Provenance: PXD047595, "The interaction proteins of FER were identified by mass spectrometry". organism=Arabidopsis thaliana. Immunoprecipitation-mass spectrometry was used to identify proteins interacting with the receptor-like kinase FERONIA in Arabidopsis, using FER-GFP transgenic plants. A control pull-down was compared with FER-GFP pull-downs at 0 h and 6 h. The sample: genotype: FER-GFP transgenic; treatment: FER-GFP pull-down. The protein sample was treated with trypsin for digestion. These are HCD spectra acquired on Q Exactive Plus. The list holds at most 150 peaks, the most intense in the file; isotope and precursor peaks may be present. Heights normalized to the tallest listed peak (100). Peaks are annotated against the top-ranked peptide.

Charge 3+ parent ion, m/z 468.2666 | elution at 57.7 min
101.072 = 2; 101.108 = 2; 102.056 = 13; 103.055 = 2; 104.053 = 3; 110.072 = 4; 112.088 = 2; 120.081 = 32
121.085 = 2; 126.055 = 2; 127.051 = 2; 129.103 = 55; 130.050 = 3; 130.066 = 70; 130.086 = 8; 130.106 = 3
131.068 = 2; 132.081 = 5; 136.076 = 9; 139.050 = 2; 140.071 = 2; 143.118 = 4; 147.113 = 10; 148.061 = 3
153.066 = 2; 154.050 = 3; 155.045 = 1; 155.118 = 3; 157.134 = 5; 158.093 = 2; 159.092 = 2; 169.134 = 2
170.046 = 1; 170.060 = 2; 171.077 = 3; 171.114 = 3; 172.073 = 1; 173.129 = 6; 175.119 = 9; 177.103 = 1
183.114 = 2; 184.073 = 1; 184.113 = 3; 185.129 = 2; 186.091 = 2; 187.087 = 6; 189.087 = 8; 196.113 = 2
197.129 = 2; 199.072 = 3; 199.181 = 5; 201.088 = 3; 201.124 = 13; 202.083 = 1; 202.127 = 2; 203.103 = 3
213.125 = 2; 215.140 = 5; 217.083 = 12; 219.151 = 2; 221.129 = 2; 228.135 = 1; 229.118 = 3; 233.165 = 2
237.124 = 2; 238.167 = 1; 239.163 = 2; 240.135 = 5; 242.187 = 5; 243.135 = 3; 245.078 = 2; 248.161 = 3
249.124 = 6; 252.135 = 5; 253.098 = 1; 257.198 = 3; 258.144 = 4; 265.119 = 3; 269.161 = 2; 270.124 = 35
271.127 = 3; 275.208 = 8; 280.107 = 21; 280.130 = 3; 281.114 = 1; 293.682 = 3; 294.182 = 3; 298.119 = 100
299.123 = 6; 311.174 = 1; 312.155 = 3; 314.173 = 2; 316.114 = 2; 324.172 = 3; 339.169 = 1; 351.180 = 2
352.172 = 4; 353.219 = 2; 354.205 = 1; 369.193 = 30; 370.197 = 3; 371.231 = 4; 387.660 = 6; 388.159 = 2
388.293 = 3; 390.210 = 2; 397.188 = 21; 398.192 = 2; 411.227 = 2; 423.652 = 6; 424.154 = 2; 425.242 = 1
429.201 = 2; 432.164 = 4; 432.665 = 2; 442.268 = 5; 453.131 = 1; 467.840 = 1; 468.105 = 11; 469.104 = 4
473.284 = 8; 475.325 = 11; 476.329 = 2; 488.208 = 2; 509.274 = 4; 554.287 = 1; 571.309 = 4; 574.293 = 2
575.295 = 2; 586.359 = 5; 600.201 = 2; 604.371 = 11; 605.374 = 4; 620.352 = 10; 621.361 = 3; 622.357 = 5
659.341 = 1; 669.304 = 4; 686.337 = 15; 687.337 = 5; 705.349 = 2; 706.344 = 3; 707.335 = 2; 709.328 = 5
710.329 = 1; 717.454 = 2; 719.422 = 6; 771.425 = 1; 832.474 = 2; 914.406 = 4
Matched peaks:
m/z 147.113: y1
m/z 275.208: y2
m/z 388.293: y3
m/z 475.325: y4
m/z 238.167: y4 2+
m/z 604.371: y5
m/z 717.454: y6
m/z 832.474: y7
m/z 258.144: b2
m/z 371.231: b3
m/z 442.268: b4
m/z 571.309: b5
m/z 686.337: b6
m/z 129.103: y1-H2O
m/z 130.086: y1-NH3
m/z 257.198: y2-H2O
m/z 586.359: y5-H2O
m/z 293.682: y5-H2O 2+
m/z 240.135: b2-H2O
m/z 353.219: b3-H2O
m/z 354.205: b3-NH3
m/z 425.242: b4-NH3
m/z 213.125: b4-NH3 2+
m/z 554.287: b5-NH3
m/z 669.304: b6-NH3
m/z 101.108: a1
m/z 102.056: E immonium
m/z 476.329: y4 M+1
m/z 605.374: y5 M+1
m/z 687.337: b6 M+1
Match: KELAEDIESLKK
Confidence: 0.90
Could also be: n/a
Intensity explained: 23%
Bond coverage: 10 of 11
Neutral mass: 1401.778 Da
Order not fixed by the main ion series: K1-E2